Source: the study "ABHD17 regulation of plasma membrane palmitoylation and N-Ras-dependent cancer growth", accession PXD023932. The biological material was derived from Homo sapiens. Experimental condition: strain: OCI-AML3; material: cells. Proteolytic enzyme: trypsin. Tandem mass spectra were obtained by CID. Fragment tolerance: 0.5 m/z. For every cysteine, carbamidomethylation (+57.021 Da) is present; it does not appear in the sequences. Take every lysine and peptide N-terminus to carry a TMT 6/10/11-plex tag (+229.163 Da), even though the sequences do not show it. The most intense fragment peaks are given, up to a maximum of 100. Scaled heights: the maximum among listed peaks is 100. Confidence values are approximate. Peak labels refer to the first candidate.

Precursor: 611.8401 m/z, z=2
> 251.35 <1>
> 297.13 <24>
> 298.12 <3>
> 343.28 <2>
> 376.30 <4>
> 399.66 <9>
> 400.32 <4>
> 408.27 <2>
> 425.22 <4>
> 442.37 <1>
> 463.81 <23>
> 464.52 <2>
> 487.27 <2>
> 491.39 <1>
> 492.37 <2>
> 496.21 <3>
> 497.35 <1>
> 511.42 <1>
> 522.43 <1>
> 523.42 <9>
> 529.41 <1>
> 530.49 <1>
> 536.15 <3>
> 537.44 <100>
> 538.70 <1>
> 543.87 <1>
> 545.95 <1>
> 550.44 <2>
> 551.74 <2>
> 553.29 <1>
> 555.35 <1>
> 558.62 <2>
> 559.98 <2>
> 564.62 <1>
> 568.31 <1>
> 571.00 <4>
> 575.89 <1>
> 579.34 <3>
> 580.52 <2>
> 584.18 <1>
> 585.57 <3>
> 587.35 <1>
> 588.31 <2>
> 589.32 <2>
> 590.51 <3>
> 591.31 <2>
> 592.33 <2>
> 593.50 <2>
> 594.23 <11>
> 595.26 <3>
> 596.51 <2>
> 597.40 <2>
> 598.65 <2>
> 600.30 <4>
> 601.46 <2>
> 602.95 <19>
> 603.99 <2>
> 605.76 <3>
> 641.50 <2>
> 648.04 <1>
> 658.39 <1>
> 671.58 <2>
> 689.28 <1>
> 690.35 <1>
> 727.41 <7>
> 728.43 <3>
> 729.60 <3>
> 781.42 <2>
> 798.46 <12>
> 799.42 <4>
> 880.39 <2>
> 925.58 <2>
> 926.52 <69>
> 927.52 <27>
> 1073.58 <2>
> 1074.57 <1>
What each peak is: 926.52 is b(7)+, 927.52 is b(7)+ M+1, 297.13 is y(2)+, 602.95 is parent-H2O++, 798.46 is b(6)+, 727.41 is b(5)+, 425.22 is y(3)+, 799.42 is b(6)+ M+1, 496.21 is y(4)+, 728.43 is b(5)+ M+1, 1073.58 is b(8)+, 592.33 is y(5)-NH3+, 1074.57 is b(8)+ M+1, 497.35 is y(4)+ M+1
Ranked matches:
1) IVGDLAQFM: 0.99
Modified residues: only the fixed ones
Monoisotopic mass: 1221.6630 Da
Precursor mass error: +2.1 ppm
Intensity explained: 41%
Bonds covered: 4 of 8
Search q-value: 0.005
Protein: Pyruvate carboxylase, mitochondrial (PC, P11498)
Position in protein: 913-921
Taxon: Homo sapiens
Measured neutral mass: 1221.666 Da